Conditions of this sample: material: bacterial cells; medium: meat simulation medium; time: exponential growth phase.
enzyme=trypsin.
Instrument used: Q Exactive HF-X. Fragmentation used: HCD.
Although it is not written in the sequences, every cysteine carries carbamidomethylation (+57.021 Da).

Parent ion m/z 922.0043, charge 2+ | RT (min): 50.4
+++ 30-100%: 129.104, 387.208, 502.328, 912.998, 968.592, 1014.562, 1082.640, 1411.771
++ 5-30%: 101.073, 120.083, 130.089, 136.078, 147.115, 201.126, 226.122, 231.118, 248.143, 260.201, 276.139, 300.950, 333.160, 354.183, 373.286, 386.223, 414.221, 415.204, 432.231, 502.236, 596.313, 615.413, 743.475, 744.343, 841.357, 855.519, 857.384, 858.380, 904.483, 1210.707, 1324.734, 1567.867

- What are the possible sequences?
  - QFGVSNQNPQQIELLK, 99%

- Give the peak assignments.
  147.115: y1 +K
260.201: y2 +L
373.286: y3 +L
502.328: y4 +E
615.413: y5 +I
743.475: y6 +Q
968.592: y8 +PQ
1082.640: y9 +N
1210.707: y10 +Q
1324.734: y11 +N
1411.771: y12 +S
1567.867: y14 +GV
276.139: b2 +QF
333.160: b3 +G
432.231: b4 +V
129.104: y1-18
130.089: y1-17
414.221: b4-18
415.204: b4-17
502.236: b5-17
744.343: b7-17
858.380: b8-17
101.073: a1
248.143: a2
912.998: p-18^2
226.122: internal PQ
354.183: internal PQQ
596.313: internal PQQIE
120.083: immonium F

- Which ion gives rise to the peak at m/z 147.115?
  The ion at m/z 147.115 is y1, corresponding to the last residue (K), charge 1+.